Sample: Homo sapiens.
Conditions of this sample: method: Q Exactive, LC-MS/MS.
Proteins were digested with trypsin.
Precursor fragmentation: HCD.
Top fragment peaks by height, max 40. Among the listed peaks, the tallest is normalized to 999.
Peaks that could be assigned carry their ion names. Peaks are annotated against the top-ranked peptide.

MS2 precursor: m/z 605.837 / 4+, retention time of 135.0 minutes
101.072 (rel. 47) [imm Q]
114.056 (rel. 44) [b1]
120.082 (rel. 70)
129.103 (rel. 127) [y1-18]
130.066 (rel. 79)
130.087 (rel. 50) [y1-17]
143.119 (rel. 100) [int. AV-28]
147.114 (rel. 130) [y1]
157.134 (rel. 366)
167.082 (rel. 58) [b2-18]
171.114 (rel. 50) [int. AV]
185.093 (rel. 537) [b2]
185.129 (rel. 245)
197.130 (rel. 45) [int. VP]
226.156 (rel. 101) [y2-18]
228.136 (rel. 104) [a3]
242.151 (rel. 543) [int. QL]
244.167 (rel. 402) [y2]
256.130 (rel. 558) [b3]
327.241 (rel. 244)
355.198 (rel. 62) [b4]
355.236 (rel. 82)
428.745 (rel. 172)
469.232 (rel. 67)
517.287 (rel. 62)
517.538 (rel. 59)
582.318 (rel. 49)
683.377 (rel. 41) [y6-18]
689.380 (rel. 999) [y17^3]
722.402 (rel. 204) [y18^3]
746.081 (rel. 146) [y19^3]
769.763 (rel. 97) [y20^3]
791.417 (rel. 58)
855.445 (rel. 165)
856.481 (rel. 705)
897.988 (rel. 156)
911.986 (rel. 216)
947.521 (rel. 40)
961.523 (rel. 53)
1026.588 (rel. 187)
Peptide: [Acetyl]-AAAVPQRAWTVEQLRSEQLPK
Match confidence: high
Not ruled out: none
Calculated monoisotopic mass: 2419.2972 Da; Protein match: Peptidyl-prolyl cis-trans isomerase FKBP3 (FKBP3, Q00688); Protein positions: 2-22; Neutral mass: 2419.319 Da